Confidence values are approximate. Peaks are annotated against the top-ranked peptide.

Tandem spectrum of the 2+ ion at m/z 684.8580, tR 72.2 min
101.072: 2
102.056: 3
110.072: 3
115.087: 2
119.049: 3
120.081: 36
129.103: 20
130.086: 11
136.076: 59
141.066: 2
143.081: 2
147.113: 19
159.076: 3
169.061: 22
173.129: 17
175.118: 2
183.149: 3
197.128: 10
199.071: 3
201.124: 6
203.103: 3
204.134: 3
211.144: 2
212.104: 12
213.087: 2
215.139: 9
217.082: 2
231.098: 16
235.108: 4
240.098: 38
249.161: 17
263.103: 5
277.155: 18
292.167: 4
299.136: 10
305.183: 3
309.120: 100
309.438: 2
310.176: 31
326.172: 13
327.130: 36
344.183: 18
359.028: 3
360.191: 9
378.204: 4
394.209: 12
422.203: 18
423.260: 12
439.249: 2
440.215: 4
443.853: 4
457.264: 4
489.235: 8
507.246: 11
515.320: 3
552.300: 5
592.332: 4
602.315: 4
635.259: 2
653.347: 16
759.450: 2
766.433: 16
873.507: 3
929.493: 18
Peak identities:
102.056	imm(E)
129.103	y1-H2O
130.086	y1-NH3
136.076	imm(Y)
141.066	a2
147.113	y1
159.076	int AS
169.061	b2
173.129	int SL-CO
197.128	int LT-H2O
201.124	int SL
203.103	int TE-CO
212.104	a3
213.087	int TE-H2O
215.139	int LT
231.098	int TE
240.098	b3
249.161	int LY-CO
277.155	int LY
292.167	y2-H2O
299.136	a4
309.120	b4-H2O
310.176	y2
326.172	int LTE-H2O
327.130	b4
344.183	int LTE
360.191	int YLT-H2O
378.204	int YLT
422.203	b5-H2O
423.260	y3
440.215	b5
457.264	int LTEI
507.246	int YLTE
552.300	y4
653.347	y5
766.433	y6
929.493	y7
Leading candidate: AN[Ammonia-loss]ASLYLTEIYK 75%; another sequence or form 25%
Neutral mass: 1367.701 Da

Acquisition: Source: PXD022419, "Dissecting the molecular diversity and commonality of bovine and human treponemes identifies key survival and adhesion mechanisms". Enzyme: trypsin. The mass spectrometer used for acquisition was Q Exactive.